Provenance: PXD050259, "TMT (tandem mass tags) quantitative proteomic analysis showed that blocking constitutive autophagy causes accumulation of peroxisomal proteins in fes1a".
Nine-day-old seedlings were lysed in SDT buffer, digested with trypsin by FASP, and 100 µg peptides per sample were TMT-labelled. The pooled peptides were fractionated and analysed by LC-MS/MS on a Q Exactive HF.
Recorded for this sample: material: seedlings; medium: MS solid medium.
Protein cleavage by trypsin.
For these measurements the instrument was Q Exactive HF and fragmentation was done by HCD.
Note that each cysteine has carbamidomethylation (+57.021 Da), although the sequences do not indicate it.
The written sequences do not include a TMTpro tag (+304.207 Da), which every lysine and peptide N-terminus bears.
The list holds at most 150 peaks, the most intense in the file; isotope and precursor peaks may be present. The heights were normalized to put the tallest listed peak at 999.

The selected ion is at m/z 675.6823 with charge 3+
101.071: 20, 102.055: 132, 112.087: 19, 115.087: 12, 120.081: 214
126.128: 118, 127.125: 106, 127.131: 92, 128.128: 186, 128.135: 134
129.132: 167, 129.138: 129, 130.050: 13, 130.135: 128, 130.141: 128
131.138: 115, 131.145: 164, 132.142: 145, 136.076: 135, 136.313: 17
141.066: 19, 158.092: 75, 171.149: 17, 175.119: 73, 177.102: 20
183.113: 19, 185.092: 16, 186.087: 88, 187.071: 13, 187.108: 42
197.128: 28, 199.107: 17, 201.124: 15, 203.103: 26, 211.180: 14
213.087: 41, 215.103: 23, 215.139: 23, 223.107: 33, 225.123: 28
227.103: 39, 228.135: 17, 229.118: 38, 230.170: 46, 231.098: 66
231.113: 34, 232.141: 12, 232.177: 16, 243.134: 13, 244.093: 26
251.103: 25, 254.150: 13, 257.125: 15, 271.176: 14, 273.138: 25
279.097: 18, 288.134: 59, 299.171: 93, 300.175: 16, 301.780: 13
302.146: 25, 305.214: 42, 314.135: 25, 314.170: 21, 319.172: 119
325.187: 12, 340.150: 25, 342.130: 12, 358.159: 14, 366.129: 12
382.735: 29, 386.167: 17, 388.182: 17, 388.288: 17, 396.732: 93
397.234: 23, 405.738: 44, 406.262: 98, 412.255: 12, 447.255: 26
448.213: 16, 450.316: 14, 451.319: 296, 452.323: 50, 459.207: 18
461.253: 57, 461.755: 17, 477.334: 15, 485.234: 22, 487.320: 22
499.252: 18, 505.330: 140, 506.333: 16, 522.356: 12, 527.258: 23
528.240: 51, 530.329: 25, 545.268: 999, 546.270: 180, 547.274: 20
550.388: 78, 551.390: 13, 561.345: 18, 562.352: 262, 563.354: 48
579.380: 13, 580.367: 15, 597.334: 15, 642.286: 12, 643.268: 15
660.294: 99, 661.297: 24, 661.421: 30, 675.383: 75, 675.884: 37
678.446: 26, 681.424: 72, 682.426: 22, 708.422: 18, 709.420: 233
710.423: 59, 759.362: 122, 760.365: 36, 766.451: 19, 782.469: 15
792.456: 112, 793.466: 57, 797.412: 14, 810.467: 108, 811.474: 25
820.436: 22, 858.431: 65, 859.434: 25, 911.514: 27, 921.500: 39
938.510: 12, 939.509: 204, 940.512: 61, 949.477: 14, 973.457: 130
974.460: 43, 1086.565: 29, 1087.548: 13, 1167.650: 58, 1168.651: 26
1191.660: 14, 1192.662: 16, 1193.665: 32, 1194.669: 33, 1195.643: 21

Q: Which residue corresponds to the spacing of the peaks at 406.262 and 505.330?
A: The step is 99.068; valine (V) has residue mass 99.068 and matches it.

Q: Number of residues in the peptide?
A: Residues: 16.

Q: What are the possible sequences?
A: TVGFTEIDVVDPESGR - 90%

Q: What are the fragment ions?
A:
mz,ion
545.27,y5
562.35,b3
709.42,b4
120.08,Imm-F
939.51,b6
128.13,tag reporter
546.27,y5 13C
129.13,tag reporter
131.15,tag reporter
132.14,tag reporter
505.33,b2
128.14,tag reporter
102.06,Imm-E
973.46,y9
129.14,tag reporter
130.14,tag reporter
130.14,tag reporter
759.36,y7
319.17,y3
126.13,tag reporter
131.14,tag reporter
792.46,b5-H2O
810.47,b5
127.13,tag reporter
660.29,y6
406.26,b1
127.13,tag reporter
158.09,y1-NH3
175.12,y1
681.42,a4
231.10,internal TE
858.43,y8
940.51,b6 13C
710.42,b4 13C
793.47,b5-H2O 13C
528.24,y5-NH3
563.35,b3 13C
974.46,y9 13C
305.21,intact tag
187.11,internal DV-CO
213.09,internal DP
921.50,b6-H2O
227.10,internal PE
229.12,internal ID
760.37,y7 13C
225.12,internal EI-H2O
911.51,a6
203.10,internal TE-CO
273.14,y5^2
811.47,b5 13C
859.43,y8 13C
340.15,internal EID-H2O
302.15,y3-NH3
314.14,internal PES
661.30,y6 13C
215.10,internal DV
215.14,internal EI-CO
527.26,y5-H2O
682.43,a4 13C
487.32,b2-H2O
314.17,internal DVV
547.27,y5 13C2
112.09,Imm-R-NH3
459.21,internal TEID
199.11,internal PE-CO
448.21,y4
506.33,b2 13C
185.09,internal DP-CO
782.47,a5
477.33,a2
643.27,y6-NH3
201.12,internal ID-CO
358.16,internal EID
243.13,internal EI
342.13,internal DPE
232.14,y2
642.29,y6-H2O

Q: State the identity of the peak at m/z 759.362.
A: The signal at m/z 759.362 is annotated y7: the last 7 residues (VDPESGR), charge 1+.

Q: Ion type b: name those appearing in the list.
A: b1, b2, b3, b4, b5 and b6.